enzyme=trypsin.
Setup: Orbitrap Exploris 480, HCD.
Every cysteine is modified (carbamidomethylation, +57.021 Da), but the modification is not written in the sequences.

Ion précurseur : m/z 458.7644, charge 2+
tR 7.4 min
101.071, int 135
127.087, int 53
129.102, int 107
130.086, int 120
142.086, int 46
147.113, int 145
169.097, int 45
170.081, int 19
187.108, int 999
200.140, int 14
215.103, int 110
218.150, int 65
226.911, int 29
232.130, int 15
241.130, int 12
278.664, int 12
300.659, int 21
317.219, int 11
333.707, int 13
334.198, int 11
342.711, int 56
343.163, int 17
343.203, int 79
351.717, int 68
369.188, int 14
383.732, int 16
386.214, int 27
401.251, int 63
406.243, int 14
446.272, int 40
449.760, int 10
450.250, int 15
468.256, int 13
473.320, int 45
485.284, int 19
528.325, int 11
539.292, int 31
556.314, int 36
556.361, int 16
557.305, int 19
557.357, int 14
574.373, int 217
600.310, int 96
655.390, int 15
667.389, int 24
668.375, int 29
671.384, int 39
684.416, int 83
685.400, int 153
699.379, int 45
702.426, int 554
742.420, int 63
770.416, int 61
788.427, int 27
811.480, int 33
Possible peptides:
1. DVQTRVAK (prob. 99%)
Modified residues: none
Monoisotopic mass: 915.5138 Da
Error: +0.5 ppm
Matched intensity: 85%
Backbone bonds with an ion: 7 of 7
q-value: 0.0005
Order taken from the database: none
Fragment assignments:
101.071, int 135 = immonium Q
127.087, int 53 = ?
129.102, int 107 = y1-H2O
130.086, int 120 = y1-NH3
142.086, int 46 = ?
147.113, int 145 = y1
169.097, int 45 = ?
170.081, int 19 = ?
187.108, int 999 = a2
200.140, int 14 = y2-H2O
215.103, int 110 = b2
218.150, int 65 = y2
226.911, int 29 = ?
232.130, int 15 = ?
241.130, int 12 = ?
278.664, int 12 = ?
300.659, int 21 = b5²⁺
317.219, int 11 = y3
333.707, int 13 = ?
334.198, int 11 = ?
342.711, int 56 = y6-H2O²⁺
343.163, int 17 = b3
343.203, int 79 = y6-NH3²⁺
351.717, int 68 = y6²⁺
369.188, int 14 = ?
383.732, int 16 = ?
386.214, int 27 = int QTR
401.251, int 63 = y7²⁺
406.243, int 14 = ?
446.272, int 40 = ?
449.760, int 10 = prec-H2O²⁺
450.250, int 15 = prec-NH3²⁺
468.256, int 13 = ?
473.320, int 45 = y4
485.284, int 19 = int VQTR
528.325, int 11 = ?
539.292, int 31 = ?
556.314, int 36 = ?
556.361, int 16 = y5-H2O
557.305, int 19 = ?
557.357, int 14 = ?
574.373, int 217 = y5
600.310, int 96 = b5
655.390, int 15 = ?
667.389, int 24 = ?
668.375, int 29 = ?
671.384, int 39 = a6
684.416, int 83 = y6-H2O
685.400, int 153 = y6-NH3
699.379, int 45 = b6
702.426, int 554 = y6
742.420, int 63 = a7
770.416, int 61 = b7
788.427, int 27 = ?
811.480, int 33 = ?